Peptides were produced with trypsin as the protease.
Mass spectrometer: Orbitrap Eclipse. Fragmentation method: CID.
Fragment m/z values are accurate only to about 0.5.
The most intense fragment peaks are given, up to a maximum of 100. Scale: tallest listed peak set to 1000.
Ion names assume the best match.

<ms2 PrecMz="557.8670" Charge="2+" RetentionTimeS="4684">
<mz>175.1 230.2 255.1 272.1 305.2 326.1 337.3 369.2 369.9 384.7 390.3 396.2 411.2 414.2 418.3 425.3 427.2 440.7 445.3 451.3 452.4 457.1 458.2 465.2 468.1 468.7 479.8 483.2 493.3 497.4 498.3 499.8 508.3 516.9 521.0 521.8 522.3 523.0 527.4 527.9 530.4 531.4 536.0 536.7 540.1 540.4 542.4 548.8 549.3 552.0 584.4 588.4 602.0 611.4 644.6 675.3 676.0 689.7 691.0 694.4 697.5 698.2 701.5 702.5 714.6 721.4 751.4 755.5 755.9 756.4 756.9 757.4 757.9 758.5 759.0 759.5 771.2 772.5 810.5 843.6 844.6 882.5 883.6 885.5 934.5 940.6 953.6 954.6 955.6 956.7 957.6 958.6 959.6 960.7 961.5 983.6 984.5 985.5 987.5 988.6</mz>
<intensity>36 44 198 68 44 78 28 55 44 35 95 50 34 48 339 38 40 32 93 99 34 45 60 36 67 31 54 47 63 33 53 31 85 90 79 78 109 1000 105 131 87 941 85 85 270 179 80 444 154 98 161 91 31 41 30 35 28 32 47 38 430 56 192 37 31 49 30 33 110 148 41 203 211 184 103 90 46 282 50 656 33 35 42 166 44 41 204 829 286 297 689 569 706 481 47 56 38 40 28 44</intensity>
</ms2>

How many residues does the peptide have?
A total of 8 residues.

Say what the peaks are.
531.4 b2, 843.6 b6, 548.8 precursor-H2O^2+, 697.5 y7, 418.3 b1, 772.5 b5, 701.5 b4, 584.4 y6, 527.4 y5, 390.3 a1, 588.4 b3, 272.1 y2, 414.2 y4, 940.6 b7, 702.5 b4 13C, 175.1 y1, 844.6 b6 13C

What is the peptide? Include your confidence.
[TMTpro]-LLGLAAPR
P(correct): 99%

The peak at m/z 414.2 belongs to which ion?
m/z 414.2 represents y4, namely the last 4 residues (AAPR), charge 1+.

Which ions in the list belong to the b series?
b1, b2, b3, b4, b5, b6 and b7.

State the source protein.
N-formylglutamate deformylase (KY5_4140, A0A291QC61), residues 259 to 266.

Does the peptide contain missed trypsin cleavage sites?
No missed sites.